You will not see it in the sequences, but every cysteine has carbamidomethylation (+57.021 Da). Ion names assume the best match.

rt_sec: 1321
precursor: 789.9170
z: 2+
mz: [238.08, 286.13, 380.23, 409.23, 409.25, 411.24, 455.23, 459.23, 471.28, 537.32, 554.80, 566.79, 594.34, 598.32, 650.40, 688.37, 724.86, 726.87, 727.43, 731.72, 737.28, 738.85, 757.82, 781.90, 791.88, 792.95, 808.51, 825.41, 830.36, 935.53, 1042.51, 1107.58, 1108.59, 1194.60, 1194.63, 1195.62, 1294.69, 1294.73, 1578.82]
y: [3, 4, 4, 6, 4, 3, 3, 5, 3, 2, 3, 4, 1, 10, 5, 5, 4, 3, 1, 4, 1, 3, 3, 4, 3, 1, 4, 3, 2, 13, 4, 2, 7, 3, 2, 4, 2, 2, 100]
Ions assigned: 409.23 y3, 537.32 y4, 650.40 y5, 688.37 y13-NH3^2+, 830.36 b9, 935.53 y8, 1042.51 b11, 1107.58 y10, 1194.63 y11, 1578.82 precursor
Best hit: DAVVSGDEGVIKPHR, 99%
Mods: none; Calculated mass: 1577.8162 Da; Intensity explained: 58%; Backbone bonds with an ion: 7 of 14; Protein match: Haloacid dehalogenase superfamily, subfamily IA (CCNA_03429, A0A0H3CEW8); Protein positions: 135-149; Precursor neutral mass: 1577.819 Da

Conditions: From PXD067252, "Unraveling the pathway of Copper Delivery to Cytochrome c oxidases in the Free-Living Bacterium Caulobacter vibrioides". Source organism: Caulobacter vibrioides NA1000. Sample details: strain: NA1000; material: whole cells. Protease used: trypsin. Spectra from timsTOF Pro.